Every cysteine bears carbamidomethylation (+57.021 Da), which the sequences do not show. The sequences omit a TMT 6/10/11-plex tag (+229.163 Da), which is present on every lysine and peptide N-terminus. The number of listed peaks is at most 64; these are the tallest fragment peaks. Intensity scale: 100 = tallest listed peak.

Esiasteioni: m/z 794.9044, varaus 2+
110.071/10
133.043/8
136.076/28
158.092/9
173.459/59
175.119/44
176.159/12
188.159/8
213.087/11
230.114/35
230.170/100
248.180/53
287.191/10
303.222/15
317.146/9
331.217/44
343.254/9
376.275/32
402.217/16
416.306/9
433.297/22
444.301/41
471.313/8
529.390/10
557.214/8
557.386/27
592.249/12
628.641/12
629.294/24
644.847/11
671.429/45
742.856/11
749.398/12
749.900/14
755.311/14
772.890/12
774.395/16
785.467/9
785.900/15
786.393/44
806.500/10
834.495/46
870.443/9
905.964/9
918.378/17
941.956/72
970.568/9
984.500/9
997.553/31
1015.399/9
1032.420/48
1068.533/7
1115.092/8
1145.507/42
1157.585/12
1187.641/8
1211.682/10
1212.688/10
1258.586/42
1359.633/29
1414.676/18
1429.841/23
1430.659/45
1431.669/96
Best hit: TLINYYCQER, confident, 99%
Molecular formula: C67[13C]4H110N17[15N]O21S | Theoretical neutral mass: 1587.7918 Da | Matched intensity: 49% | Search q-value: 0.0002 | Protein: Tetratricopeptide repeat protein 21B (TTC21B, Q7Z4L5) | Position in protein: 8-17 | Species: Homo sapiens | Order taken from the database: Q8-E9
Identified fragments: 230.170 (tag ion), 1032.420 (y7), 834.495 (b5), 671.429 (b4), 175.119 (y1), 331.217 (b1), 786.393 (precursor-NH3^2+), 1145.507 (y8), 1258.586 (y9), 444.301 (b2), 997.553 (b6), 136.076 (Imm-Y), 557.386 (b3), 1414.676 (b9), 918.378 (y6), 303.222 (a1), 785.900 (precursor-H2O^2+), 755.311 (y5), 1157.585 (b7), 592.249 (y4), 806.500 (a5), 529.390 (a3), 1015.399 (y7-NH3), 158.092 (y1-NH3), 416.306 (a2), 133.043 (Imm-C(cam))

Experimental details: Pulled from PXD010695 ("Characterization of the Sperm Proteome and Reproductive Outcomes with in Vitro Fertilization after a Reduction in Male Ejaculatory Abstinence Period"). The analysed material came from Homo sapiens. Conditions of this sample: material: sperm from semen; clinical group: normal. Proteolysis: trypsin. Spectra were acquired by HCD fragmentation; the instrument was Orbitrap Fusion.